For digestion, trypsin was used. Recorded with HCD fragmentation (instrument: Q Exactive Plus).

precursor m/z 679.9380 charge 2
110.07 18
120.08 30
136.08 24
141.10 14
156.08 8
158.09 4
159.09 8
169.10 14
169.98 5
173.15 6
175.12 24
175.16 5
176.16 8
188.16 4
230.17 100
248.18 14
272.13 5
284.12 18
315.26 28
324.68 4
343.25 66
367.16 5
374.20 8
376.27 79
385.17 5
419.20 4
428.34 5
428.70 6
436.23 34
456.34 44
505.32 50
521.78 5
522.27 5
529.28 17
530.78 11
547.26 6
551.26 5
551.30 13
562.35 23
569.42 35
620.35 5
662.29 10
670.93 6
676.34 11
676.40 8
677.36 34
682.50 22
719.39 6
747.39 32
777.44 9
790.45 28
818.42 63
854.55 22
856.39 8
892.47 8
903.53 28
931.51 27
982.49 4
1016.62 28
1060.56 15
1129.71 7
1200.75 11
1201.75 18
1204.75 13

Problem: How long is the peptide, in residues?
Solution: The peptide has 8 residues.

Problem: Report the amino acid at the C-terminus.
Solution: Lysine (K)

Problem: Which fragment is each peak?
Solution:
y1 +K(tmt): 376.27
y2 +E: 505.32
y3 +D: 620.35
y4 +G: 677.36
y5 +L: 790.45
y6 +L: 903.53
y7 +I: 1016.62
b1 +(tmt)-I: 343.25
b2 +I: 456.34
b3 +L: 569.42
b4 +L: 682.50
b6 +GD: 854.55
a1: 315.26
a2: 428.34
parent-H2O++: 670.93
cleaved tag: 230.17

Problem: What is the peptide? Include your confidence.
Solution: (tmt)-IILLGDEK(tmt) (99%)

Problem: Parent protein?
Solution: Phosphate acyltransferase (plsX, A0A6P1ZE44), residues 55 to 62.

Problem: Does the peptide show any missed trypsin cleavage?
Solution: No missed sites.